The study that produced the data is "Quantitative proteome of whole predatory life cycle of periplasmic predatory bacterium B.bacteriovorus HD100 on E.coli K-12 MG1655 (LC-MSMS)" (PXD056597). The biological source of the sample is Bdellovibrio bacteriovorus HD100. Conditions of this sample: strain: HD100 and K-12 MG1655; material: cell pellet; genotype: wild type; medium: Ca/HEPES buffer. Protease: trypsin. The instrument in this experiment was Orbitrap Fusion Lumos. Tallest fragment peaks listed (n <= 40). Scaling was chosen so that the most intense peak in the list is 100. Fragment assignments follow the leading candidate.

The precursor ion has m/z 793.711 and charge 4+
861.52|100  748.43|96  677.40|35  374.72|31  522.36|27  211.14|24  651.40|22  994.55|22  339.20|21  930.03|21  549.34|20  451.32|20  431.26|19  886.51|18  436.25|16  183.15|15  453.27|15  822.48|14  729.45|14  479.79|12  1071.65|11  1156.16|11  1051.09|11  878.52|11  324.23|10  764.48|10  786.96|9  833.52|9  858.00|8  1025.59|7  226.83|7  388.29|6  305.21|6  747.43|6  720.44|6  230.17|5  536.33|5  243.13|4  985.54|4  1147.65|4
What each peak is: 451.32 y1 +K(+304.21) | 522.36 y2 +A | 651.40 y3 +E | 764.48 y4 +L | 878.52 y5 +N | 1025.59 y6 +F | 729.45 y7++ +K(+304.21) | 786.96 y8++ +D | 822.48 y9++ +A | 858.00 y10++ +A | 886.51 y11++ +G | 930.03 y12++ +S | 994.55 y13++ +E | 1051.09 y14++ +I | 1156.16 y16++ +PL | 436.25 b1 +(+304.21)-M | 549.34 b2 +L | 677.40 b3 +Q | 748.43 b4 +A | 861.52 b5 +L | 1071.65 b7 +PL | 1147.65 b16++ | 720.44 y7-H2O++ | 985.54 y13-H2O++ | 833.52 a5 | 183.15 int LP-CO | 211.14 int LP | 243.13 int IE | 324.23 int LPL | 453.27 int PLIE | 305.21 intact tag
First choice: (+304.21)-MLQALPLIESGAADK(+304.21)FNLEAK(+304.21) (0.99)
Chemical formula: C125[13C]21H242N28[15N]6O40S | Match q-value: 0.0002 | Protein match: Asparaginase (Bd2485, Q6MKB9) | Position in protein: 81-101 | Protein's organism: Bdellovibrio bacteriovorus | Residues the ladder does not order: P6-L7